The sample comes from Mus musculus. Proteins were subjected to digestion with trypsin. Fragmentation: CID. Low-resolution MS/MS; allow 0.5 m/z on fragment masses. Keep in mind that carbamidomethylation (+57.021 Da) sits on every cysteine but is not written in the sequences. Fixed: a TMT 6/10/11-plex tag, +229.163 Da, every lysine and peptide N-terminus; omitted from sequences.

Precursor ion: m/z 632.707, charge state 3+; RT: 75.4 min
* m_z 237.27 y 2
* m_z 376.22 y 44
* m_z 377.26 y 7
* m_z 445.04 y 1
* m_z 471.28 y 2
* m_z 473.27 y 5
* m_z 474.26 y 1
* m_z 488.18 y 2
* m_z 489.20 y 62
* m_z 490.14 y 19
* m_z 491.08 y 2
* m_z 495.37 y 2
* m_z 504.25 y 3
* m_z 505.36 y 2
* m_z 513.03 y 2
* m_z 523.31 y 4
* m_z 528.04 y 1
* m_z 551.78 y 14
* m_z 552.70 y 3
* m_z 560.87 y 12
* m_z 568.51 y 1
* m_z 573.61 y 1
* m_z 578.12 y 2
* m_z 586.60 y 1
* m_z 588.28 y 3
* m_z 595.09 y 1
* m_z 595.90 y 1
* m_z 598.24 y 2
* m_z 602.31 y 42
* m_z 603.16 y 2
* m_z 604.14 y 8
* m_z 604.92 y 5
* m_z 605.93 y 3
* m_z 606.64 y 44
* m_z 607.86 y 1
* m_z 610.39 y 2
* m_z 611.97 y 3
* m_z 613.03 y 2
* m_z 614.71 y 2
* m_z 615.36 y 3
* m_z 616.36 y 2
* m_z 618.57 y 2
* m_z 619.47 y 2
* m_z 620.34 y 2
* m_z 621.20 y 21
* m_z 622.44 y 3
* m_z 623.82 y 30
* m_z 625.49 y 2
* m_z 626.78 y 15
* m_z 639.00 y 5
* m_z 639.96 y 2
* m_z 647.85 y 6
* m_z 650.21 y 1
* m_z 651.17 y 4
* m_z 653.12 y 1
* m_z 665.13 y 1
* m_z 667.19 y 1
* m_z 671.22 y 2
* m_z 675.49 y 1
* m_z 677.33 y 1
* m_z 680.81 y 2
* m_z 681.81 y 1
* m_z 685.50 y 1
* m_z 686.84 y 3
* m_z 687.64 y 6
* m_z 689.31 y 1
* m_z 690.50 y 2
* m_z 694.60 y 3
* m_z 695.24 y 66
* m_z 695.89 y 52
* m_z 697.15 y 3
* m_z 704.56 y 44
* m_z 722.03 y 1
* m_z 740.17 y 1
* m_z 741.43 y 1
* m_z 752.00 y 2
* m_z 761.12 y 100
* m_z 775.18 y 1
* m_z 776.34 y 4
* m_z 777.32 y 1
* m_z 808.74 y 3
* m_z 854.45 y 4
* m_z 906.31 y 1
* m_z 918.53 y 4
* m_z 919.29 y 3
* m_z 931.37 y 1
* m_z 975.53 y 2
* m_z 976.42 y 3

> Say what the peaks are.
376.22 is y(1); 489.20 is y(2); 602.31 is y(3); 776.34 is y(5); 504.25 is b(9)²⁺; 560.87 is b(10)²⁺; 604.14 is b(11)²⁺; 647.85 is b(12)²⁺; 704.56 is b(13)²⁺; 761.12 is b(14)²⁺; 471.28 is y(2)-H2O; 551.78 is b(10)-H2O²⁺; 695.24 is b(13)-H2O²⁺; 626.78 is precursor-H2O³⁺; 377.26 is y(1)+i; 490.14 is y(2)+i; 603.16 is y(3)+i; 777.32 is y(5)+i

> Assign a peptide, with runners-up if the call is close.
TSSSSGGLTISSLLK (prob. 99%)

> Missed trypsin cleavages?
Count: 0.

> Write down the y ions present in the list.
y1, y2, y3 and y5.

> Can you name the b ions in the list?
b9, b10, b11, b12, b13 and b14.

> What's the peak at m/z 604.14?
m/z 604.14 represents b(11)²⁺, namely the first 11 residues (TSSSSGGLTIS), charge 2+.